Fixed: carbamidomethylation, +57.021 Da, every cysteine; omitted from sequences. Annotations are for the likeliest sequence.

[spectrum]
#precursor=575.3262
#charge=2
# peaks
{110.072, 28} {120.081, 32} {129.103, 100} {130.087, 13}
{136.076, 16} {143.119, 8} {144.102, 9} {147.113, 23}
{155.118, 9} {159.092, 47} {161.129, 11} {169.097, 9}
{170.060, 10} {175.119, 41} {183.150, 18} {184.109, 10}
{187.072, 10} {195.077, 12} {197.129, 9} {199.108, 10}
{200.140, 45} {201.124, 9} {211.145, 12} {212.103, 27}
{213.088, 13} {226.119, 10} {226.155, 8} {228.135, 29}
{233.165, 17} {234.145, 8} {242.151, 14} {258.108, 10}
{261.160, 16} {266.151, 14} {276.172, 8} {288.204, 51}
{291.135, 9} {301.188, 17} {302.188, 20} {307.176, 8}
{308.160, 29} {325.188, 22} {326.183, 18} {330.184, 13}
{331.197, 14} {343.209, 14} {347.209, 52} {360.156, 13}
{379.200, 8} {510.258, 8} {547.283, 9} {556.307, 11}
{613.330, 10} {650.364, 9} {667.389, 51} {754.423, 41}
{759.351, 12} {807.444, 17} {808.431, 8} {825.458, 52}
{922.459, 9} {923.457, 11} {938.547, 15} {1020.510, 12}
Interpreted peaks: 175.119 y1; 184.109 a2; 195.077 b2-NH3; 212.103 b2; 307.176 b3-H2O; 308.160 b3-NH3; 325.188 b3; 326.183 y3-NH3; 343.209 y3; 379.200 b4-NH3; 650.364 y6-NH3; 667.389 y6; 754.423 y7; 807.444 b8; 808.431 y8-NH3; 825.458 y8; 938.547 y9
Sequence: NPLASPNLPAR (confidence 0.90)
PTMs: none
Chemical formula: C50H84N16O15
Calculated monoisotopic mass: 1148.6302 Da
Precursor mass error: +6.6 ppm
Cleavages seen: 6 of 10
Source protein: 5-formyltetrahydrofolate cyclo-ligase (NCU06353, Q7S9V3)
Protein positions: 95-105
Protein's organism: Neurospora crassa
Measured neutral mass: 1148.638 Da
Residues whose order the peaks leave open: N1-P2, P6-L8, P9-A10

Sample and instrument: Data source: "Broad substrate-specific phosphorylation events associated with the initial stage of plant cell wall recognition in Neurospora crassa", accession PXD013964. Organism(s): Neurospora crassa. Experimental condition: strain: FGSC 2489; genotype: wild type; medium: Vogel's salts, pre-grown on 2% sucrose; treatment: cellobiose; dose: 0.5%; time: 2 minute. The peptides come from proteins digested with trypsin. Spectrometer: Q Exactive.